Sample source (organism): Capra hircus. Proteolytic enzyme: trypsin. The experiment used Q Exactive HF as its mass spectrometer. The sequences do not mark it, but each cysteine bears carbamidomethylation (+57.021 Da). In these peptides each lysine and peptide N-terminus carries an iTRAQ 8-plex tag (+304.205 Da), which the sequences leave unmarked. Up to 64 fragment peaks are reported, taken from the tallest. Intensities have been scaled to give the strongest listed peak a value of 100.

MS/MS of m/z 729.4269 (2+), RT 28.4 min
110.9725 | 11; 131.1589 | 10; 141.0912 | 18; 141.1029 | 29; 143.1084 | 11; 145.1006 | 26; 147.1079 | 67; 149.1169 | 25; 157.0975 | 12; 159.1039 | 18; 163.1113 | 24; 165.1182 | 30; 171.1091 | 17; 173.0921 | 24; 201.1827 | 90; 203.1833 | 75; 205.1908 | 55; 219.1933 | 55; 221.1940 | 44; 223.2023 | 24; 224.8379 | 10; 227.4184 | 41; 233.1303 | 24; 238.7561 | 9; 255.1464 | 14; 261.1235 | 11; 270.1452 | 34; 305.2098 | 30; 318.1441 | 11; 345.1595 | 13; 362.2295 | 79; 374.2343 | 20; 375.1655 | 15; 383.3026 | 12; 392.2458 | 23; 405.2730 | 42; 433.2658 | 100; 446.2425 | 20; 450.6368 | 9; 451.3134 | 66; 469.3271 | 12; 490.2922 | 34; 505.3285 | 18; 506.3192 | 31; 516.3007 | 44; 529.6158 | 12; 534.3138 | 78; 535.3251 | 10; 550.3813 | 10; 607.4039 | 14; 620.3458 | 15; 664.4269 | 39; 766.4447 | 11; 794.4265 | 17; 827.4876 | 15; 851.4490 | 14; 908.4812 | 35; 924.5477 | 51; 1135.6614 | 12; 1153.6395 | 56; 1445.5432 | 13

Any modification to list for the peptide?
No, nothing to report.

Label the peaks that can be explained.
451.3134 -> y1+ +K | 550.3813 -> y2+ +V | 607.4039 -> y3+ +G | 664.4269 -> y4+ +G | 827.4876 -> y5+ +Y | 924.5477 -> y6+ +P | 362.2295 -> b1+ +G | 433.2658 -> b2+ +A | 534.3138 -> b3+ +T | 794.4265 -> b5+ +PY | 851.4490 -> b6+ +G | 908.4812 -> b7+ +G | 516.3007 -> b3-H2O+ | 405.2730 -> a2+ | 506.3192 -> a3+ | 318.1441 -> int PYG | 375.1655 -> int PYGG | 305.2098 -> intact tag

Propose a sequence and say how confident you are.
{"GATPYGGVK": "99%"}